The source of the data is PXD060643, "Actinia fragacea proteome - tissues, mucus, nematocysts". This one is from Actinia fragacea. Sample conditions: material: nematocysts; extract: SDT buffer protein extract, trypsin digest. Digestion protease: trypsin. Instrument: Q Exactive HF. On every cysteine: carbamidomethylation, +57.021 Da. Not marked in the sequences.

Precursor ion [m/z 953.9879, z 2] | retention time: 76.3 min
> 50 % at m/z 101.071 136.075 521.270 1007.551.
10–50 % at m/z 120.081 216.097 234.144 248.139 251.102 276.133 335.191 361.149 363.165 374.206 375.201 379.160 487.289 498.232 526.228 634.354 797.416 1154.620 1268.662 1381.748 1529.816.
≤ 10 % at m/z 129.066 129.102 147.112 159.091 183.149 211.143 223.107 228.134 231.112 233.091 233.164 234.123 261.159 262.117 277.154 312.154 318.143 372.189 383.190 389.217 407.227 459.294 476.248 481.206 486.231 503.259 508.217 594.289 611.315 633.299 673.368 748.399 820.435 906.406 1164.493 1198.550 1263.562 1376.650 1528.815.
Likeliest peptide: YSQFINFPIYLWTSK
Reliability: 99%
Other candidates: none close
Modified residues: none; Share of listed intensity explained: 88%; Bonds covered: 12 of 14; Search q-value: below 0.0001
Annotation: 101.071 -> imm(Q) | 120.081 -> imm(F) | 129.102 -> y(1)-H2O | 136.075 -> imm(Y) | 147.112 -> y(1) | 159.091 -> imm(W) | 183.149 -> internal PI-CO | 211.143 -> internal PI | 216.097 -> internal SQ | 223.107 -> a(2) | 228.134 -> internal IN | 233.091 -> b(2)-H2O | 233.164 -> internal FI-CO | 234.123 -> internal NF-CO | 234.144 -> y(2) | 248.139 -> internal QF-CO | 251.102 -> b(2) | 261.159 -> internal FI | 262.117 -> internal NF | 276.133 -> internal QF | 277.154 -> internal IY | 335.191 -> y(3) | 361.149 -> b(3)-H2O | 363.165 -> internal SQF | 374.206 -> internal PIY | 375.201 -> internal FIN | 379.160 -> b(3) | 389.217 -> internal QFI | 476.248 -> internal SQFI | 487.289 -> internal PIYL | 498.232 -> a(4) | 503.259 -> y(4)-H2O | 508.217 -> b(4)-H2O | 521.270 -> y(4) | 526.228 -> b(4) | 634.354 -> y(5) | 673.368 -> internal PIYLW | 797.416 -> y(6) | 1007.551 -> y(8) | 1154.620 -> y(9) | 1268.662 -> y(10) | 1381.748 -> y(11) | 1528.815 -> y(12) | 1529.816 -> y(12) M+1
Probably co-isolated: ESLAMLVEEGLENCWK/2 at m/z 954.45, with 906.406 -> y(7) | 1164.493 -> y(9) | 1263.562 -> y(10) | 1376.650 -> y(11)